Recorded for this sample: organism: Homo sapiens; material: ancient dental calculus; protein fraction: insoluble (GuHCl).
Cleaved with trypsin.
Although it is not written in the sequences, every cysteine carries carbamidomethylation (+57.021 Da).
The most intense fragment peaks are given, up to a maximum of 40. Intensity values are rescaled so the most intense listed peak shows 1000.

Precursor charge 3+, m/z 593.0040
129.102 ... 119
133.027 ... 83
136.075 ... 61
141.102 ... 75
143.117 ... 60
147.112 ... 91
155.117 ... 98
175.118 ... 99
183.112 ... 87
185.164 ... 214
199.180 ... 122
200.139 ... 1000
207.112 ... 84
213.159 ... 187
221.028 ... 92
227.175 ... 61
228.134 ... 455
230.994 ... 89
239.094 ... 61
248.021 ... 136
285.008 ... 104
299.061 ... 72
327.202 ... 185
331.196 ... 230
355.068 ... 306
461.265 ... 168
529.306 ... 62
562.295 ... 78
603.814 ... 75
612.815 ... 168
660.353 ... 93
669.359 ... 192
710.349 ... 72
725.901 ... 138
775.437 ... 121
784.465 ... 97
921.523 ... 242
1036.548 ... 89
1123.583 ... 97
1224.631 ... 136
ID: unknown
Neutral mass: 1775.990 Da